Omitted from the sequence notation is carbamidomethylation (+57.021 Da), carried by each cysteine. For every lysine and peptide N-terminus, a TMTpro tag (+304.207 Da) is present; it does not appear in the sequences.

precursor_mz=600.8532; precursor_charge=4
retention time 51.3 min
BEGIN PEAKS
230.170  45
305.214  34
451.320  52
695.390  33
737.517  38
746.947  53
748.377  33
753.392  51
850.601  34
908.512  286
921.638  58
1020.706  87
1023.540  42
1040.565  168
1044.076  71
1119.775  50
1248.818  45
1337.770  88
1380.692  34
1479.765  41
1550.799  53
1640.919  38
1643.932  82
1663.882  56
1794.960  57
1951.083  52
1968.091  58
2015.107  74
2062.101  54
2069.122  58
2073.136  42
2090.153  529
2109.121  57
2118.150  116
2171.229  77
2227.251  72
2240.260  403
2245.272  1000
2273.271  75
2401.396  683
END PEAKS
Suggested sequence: KIAVVEEDGREDK (prob. 99%)
PTMs: only the fixed ones; Formula: C86[13C]21H181N21[15N]6O33; Mass error: -0.2 ppm; Bond coverage: 10 of 12; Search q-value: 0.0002; Protein: PTPRF interacting protein alpha 2 (Ppfia2, A0A8I6AM56); Residues: 758-770; Species: Rattus norvegicus; Neutral mass: 2399.384 Da; Order not shown by the fragments: G9-R10, E11-D12
Annotated peaks:
305.214 intact tag
451.320 y1
695.390 y3
737.517 b1
746.947 b8++
850.601 b2
908.512 y5
921.638 b3
1020.706 b4
1023.540 y6
1119.775 b5
1248.818 b6
1380.692 y9
1479.765 y10
1550.799 y11
1663.882 y12

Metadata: The sample comes from Rattus norvegicus. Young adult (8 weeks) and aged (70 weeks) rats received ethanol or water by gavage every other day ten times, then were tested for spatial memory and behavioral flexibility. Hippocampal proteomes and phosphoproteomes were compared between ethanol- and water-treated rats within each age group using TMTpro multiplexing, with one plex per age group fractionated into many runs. Sample conditions: material: hippocampus; time: young adult (8 weeks old at start); tmt mix: ethanol gavage and water gavage rats; fraction: 3. Proteolysis was carried out with trypsin. Spectra were acquired on Q Exactive HF.